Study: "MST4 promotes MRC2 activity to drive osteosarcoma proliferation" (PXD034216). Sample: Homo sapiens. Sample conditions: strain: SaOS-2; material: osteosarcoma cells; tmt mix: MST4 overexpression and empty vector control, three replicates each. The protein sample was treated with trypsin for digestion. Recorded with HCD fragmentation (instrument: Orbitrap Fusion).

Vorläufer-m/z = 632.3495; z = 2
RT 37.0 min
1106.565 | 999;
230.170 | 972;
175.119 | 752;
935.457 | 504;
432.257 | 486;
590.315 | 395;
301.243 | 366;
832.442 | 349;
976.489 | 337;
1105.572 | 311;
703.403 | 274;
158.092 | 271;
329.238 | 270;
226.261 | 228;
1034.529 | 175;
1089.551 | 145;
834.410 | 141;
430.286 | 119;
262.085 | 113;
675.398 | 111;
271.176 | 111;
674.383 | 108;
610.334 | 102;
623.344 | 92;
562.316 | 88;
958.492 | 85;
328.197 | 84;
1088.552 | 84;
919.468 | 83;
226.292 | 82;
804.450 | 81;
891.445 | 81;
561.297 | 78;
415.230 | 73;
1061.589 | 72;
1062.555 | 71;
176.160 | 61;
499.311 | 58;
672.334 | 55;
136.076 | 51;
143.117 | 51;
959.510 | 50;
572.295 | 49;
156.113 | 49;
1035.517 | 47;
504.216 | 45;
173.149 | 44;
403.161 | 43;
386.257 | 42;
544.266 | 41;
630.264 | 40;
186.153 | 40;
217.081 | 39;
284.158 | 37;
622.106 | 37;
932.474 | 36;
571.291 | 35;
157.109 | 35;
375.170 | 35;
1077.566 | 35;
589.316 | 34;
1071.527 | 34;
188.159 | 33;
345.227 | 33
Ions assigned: 175.12: y1, 345.23: y3, 432.26: y4, 561.30: y5, 674.38: y6, 834.41: y7, 935.46: y8, 329.24: b1, 430.29: b2, 590.32: b3, 703.40: b4, 832.44: b5, 919.47: b6, 976.49: b7, 157.11: y1-H2O, 158.09: y1-NH3, 271.18: y2-NH3, 328.20: y3-NH3, 415.23: y4-NH3, 544.27: y5-NH3, 572.30: b3-H2O, 958.49: b7-H2O, 301.24: a1, 562.32: a3, 804.45: a5, 623.34: parent-H2O++, 217.08: int(ES), 262.09: int(TC(cam)), 375.17: int(TC(cam)L), 403.16: int(C(cam)LE), 230.17: cleaved tag
First choice: (tmt)-VTC(cam)LESGLR
Certainty: firm
Next best: none found
Modified residues: a TMT 6/10/11-plex tag on the N-terminus and carbamidomethylation on C3
Formula: C50[13C]4H95N14[15N]O17S
Calculated monoisotopic mass: 1262.6856 Da
Error: -0.9 ppm
Matched intensity: 66%
Bonds covered: 8 of 8
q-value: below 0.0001
Source protein: Mitochondrial-processing peptidase subunit beta (PMPCB, O75439)
Position in protein: 60-68
Precursor neutral mass: 1262.684 Da
Residues the ladder does not order: none